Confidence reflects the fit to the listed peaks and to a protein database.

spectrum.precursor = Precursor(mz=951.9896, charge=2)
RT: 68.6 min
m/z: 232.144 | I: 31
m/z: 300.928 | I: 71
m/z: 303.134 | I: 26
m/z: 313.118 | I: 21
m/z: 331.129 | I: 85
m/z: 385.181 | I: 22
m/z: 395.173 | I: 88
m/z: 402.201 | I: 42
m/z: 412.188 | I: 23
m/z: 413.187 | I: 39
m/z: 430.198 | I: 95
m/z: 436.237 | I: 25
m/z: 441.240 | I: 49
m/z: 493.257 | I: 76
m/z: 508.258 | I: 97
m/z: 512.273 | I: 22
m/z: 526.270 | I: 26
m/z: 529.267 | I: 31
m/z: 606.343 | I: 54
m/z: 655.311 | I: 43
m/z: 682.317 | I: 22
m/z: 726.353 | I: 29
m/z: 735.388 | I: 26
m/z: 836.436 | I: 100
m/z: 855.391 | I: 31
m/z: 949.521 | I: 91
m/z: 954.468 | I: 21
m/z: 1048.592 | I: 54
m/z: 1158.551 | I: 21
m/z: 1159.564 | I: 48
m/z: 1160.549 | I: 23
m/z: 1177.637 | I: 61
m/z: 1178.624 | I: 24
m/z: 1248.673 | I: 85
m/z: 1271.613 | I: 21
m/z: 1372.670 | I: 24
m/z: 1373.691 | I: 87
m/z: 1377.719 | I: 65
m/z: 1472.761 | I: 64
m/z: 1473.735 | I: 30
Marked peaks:
  232.144 y(2)
  436.237 y(4)
  493.257 y(5)
  606.343 y(6)
  735.388 y(7)
  836.436 y(8)
  949.521 y(9)
  1048.592 y(10)
  1177.637 y(11)
  1248.673 y(12)
  1377.719 y(13)
  413.187 b(4)
  526.270 b(5)
  655.311 b(6)
  726.353 b(7)
  855.391 b(8)
  954.468 b(9)
  395.173 b(4)-H2O
  508.258 b(5)-H2O
  441.240 internal-PTLE
Shortlist:
1. [Carbamyl]-GNPTLEAEVITELGGFGR, 85%
Mods: carbamylation on the N-terminus | Intensity explained: 58% | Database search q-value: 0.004 | Neutral mass: 1901.965 Da | Order taken from the database: G1-T4, G15-F16, G17-R18

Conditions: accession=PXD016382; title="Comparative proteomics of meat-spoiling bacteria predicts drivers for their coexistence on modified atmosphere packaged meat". The sample: material: bacterial cells; medium: meat simulation medium; time: exponential growth phase. The sample was digested using trypsin. Which instrument and fragmentation? Q Exactive HF-X and HCD.